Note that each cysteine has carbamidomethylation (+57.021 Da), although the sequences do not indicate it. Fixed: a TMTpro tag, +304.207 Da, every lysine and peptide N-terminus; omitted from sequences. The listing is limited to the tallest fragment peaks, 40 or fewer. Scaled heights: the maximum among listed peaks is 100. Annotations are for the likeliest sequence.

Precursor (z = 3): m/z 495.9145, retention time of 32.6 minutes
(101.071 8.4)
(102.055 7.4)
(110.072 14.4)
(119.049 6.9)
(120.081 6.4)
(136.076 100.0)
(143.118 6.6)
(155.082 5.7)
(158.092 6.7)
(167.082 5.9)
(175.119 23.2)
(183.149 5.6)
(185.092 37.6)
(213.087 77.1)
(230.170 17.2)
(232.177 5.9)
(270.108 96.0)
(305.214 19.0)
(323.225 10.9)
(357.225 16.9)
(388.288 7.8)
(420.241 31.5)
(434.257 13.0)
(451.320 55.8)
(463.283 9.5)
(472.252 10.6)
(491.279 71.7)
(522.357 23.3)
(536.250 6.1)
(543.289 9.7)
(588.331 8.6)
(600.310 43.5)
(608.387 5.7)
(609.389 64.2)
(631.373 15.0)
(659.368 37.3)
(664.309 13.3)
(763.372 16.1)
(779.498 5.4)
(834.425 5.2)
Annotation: 175.119 [y1 +R] | 536.250 [y4 +DVM[+15.9949]] | 664.309 [y6 +GA] | 420.241 [b1 +D] | 491.279 [b2 +A] | 588.331 [b3 +P] | 659.368 [b4 +A] | 158.092 [y1-NH3] | 357.225 [y3-CH4SO] | 472.252 [y4-CH4SO] | 543.289 [y5-CH4SO] | 600.310 [y6-CH4SO] | 763.372 [y7-CH4SO] | 463.283 [a2] | 631.373 [a4] | 136.076 [Y immonium] | 305.214 [whole tag]
Rank 1: DAPAYGADVM[+15.9949]R
Conf.: 99%
Calculated monoisotopic mass: 1484.7254 Da; Error: -2.5 ppm; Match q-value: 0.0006; Measured neutral mass: 1484.722 Da; Order not fixed by the main ion series: G6-A7, D8-M10

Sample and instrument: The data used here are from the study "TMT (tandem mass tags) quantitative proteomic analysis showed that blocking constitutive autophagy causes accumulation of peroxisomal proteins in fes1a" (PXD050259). Species of origin: Arabidopsis thaliana. Recorded for this sample: material: seedlings; medium: MS solid medium. Digestion of the proteins employed trypsin. Acquisition: HCD on Q Exactive HF.